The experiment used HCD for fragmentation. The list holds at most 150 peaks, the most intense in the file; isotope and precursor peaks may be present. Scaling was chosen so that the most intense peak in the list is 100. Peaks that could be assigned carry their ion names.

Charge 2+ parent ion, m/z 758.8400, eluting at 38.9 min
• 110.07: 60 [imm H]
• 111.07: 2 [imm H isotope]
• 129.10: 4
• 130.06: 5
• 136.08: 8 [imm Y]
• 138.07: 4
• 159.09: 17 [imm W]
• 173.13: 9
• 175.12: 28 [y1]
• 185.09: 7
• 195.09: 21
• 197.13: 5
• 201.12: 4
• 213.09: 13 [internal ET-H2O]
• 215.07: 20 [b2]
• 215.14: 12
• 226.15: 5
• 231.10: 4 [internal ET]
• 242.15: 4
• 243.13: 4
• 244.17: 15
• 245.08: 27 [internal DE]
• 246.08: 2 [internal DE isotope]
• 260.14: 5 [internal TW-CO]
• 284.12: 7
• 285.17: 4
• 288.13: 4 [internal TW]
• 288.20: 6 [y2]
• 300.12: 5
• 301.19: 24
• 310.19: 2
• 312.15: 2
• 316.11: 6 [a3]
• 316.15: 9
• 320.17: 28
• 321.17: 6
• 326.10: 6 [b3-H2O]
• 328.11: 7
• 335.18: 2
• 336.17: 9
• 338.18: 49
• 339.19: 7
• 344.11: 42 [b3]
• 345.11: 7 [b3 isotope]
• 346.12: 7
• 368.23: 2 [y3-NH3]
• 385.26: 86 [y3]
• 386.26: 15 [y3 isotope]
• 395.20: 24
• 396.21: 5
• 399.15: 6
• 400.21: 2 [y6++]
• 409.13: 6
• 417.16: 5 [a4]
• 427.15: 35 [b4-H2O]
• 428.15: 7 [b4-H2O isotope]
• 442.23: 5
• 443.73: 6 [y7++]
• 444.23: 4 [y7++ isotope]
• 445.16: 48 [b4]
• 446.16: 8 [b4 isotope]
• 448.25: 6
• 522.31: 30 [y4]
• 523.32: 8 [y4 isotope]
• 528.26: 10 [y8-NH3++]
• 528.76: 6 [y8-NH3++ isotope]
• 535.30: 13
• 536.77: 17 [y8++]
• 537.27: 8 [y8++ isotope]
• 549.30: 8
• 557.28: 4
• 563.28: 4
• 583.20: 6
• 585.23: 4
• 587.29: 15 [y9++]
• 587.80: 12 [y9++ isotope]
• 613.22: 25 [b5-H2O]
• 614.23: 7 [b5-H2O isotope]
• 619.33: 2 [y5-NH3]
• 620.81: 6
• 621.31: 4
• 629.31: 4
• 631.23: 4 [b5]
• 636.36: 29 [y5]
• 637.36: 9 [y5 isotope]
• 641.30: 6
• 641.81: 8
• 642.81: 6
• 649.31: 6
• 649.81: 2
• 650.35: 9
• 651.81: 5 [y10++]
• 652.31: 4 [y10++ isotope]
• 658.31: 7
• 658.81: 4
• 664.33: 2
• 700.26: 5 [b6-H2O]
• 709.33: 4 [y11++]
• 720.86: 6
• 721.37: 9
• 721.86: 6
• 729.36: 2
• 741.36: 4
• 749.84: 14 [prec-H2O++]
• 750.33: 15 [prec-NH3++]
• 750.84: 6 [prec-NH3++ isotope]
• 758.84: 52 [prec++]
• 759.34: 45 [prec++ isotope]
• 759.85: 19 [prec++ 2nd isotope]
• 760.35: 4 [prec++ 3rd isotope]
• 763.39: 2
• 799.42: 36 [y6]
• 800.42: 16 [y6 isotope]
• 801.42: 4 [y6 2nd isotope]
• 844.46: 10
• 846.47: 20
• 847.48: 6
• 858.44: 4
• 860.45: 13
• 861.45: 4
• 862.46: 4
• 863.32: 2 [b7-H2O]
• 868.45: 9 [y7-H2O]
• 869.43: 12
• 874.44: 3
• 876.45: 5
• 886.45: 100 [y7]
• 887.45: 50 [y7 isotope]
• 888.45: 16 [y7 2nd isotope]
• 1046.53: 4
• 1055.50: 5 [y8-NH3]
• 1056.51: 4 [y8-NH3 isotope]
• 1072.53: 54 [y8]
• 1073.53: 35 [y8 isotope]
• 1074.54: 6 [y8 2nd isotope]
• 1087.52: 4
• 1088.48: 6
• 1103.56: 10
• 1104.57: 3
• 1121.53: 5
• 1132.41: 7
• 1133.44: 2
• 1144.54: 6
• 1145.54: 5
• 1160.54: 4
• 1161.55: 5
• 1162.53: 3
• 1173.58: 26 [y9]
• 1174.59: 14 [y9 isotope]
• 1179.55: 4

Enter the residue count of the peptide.
12 residues.

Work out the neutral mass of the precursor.
M = (m/z − 1.00728) × 2 = 1515.665 Da.

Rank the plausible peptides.
  (+42.01)-GDETWSYNHPIR, probability 99%

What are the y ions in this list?
y1, y2, y3, y4, y5, y6, y7, y8, y9, y10 and y11.

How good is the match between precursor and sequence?
Theoretical m/z 758.8444; mass error -5.8 ppm.